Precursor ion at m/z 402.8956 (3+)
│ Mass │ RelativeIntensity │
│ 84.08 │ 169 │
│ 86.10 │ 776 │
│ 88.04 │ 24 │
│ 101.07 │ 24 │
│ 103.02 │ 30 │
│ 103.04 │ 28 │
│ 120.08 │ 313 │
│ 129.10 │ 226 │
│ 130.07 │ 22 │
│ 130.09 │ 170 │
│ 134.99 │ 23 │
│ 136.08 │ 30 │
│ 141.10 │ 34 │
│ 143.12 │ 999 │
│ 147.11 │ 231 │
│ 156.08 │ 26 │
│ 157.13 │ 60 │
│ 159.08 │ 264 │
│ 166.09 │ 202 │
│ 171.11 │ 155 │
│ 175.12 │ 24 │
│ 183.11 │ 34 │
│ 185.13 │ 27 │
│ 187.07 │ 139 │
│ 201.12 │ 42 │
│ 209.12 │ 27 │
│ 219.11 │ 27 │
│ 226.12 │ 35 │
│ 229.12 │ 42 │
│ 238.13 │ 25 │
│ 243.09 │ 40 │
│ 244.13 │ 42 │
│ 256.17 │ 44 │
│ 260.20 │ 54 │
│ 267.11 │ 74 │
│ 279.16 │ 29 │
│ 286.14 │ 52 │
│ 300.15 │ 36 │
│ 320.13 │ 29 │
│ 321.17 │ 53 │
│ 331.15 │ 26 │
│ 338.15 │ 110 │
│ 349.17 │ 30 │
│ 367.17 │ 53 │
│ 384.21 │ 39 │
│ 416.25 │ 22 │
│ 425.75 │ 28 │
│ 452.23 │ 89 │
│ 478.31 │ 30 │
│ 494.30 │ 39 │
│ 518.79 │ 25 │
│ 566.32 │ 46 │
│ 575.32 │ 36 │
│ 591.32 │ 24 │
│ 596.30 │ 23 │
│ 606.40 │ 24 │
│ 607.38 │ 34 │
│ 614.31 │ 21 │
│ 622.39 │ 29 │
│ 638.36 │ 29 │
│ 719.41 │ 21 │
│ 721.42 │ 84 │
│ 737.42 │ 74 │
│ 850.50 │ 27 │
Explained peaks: {"147.11": "y1", "260.20": "y2", "850.50": "y8", "425.75": "y8^2", "518.79": "y10^2", "171.11": "b2", "300.15": "b3", "129.10": "y1-H2O", "130.09": "y1-NH3", "201.12": "y4-NH3^2", "143.12": "a2", "157.13": "internal-AI-CO", "159.08": "internal-SA", "185.13": "internal-AI", "187.07": "internal-EG", "84.08": "immonium K-NH3", "86.10": "immonium L/I", "136.08": "immonium Y"}
Sequence: VAEGYVIGSAIK - low

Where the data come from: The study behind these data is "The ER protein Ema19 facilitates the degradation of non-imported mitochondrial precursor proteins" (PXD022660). Organisms in this study: Chlamydomonas reinhardtii and Saccharomyces cerevisiae. Yeast grown in full glucose medium, glass-bead lysis, GFP-Trap pull-down, on-bead trypsin digest, C18 stage tips; 30 cm C18 column, 90 min gradient, Q Exactive HF, data-dependent top15 HCD. The digest was prepared with trypsin. Which instrument? Q Exactive HF. Note that fragments of known charge are reported as if singly charged.